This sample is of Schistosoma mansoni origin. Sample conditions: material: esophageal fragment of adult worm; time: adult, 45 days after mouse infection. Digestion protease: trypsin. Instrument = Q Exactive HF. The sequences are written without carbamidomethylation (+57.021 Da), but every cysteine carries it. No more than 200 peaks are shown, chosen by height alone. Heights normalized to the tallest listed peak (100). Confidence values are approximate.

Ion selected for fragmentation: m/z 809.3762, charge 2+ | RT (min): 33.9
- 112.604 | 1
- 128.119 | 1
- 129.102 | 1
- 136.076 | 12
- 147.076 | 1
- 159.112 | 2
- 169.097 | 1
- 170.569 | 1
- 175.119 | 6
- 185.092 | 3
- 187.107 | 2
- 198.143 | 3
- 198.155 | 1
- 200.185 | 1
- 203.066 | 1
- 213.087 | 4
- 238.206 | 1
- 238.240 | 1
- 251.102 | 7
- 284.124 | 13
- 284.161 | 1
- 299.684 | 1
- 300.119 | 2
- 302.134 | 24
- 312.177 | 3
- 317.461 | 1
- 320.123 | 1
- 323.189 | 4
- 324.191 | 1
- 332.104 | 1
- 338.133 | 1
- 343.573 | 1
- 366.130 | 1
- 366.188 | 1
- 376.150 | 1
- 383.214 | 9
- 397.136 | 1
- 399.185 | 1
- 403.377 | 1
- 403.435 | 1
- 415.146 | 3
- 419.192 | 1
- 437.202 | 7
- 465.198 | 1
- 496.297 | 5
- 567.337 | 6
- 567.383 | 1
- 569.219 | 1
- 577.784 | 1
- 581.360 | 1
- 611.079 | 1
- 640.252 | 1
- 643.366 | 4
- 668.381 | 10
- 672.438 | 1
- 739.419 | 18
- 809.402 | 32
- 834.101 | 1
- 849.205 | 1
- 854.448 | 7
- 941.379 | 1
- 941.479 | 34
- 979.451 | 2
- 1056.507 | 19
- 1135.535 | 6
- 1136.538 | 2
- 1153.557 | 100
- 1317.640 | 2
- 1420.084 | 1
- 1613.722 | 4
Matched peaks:
175.12 y1
312.18 y2
383.21 y3
496.30 y4
567.34 y5
668.38 y6
739.42 y7
854.45 y8
941.48 y9
1056.51 y10
1153.56 y11
187.11 b2
302.13 b3
465.20 b4
366.19 y3-NH3
169.10 b2-H2O
284.12 b3-H2O
159.11 a2
437.20 a4
185.09 internal PD-CO
203.07 internal SD
213.09 internal PD
300.12 internal PDS
366.13 internal SDY
376.15 internal DYP
415.15 internal PDSD
136.08 Imm-Y
Best candidate: VSDYPDSDATAIAHR
Confidence in the match: very strong, 99%
Elemental formula: C68H104N20O26
Theoretical neutral mass: 1616.7431 Da
Bond coverage: 13 of 14
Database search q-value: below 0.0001
Protein match: Spectrin beta chain (A0A3Q0KNV9)
Residues: 814-828
Organism: Schistosoma mansoni
Order not shown by the fragments: V1-S2